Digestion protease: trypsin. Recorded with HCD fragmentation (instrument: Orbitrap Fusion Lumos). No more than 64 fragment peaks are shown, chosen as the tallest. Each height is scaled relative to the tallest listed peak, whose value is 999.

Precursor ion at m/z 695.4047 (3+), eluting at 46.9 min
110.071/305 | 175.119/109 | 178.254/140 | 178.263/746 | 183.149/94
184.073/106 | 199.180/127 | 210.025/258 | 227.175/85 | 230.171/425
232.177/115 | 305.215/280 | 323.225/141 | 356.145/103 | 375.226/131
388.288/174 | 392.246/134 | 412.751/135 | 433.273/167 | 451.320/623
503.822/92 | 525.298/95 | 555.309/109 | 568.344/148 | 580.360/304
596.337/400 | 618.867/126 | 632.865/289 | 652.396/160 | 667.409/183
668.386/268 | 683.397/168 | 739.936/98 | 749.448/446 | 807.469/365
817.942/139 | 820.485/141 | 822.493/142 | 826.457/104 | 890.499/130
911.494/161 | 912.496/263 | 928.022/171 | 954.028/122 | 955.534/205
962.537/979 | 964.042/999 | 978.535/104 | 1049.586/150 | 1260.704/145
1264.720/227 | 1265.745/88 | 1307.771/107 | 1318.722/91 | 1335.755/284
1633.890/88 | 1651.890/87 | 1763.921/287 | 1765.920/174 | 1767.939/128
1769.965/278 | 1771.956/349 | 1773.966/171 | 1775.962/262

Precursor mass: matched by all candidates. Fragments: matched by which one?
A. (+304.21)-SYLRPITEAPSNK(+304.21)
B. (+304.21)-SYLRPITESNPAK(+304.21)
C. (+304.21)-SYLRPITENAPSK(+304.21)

Select A ((+304.21)-SYLRPITEAPSNK(+304.21)).

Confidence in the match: 0.99
Peak assignments:
m/z 305.215: intact tag
m/z 375.226: y4²⁺
m/z 392.246: b1
m/z 412.751: b4²⁺
m/z 451.320: y1
m/z 555.309: b2
m/z 568.344: b7²⁺
m/z 632.865: b8²⁺
m/z 652.396: y3
m/z 749.448: y4
m/z 807.469: b4-NH3
m/z 820.485: y5
m/z 1260.704: y9
m/z 1264.720: b8
m/z 1307.771: a9
m/z 1318.722: b9-NH3
m/z 1335.755: b9
m/z 1633.890: b12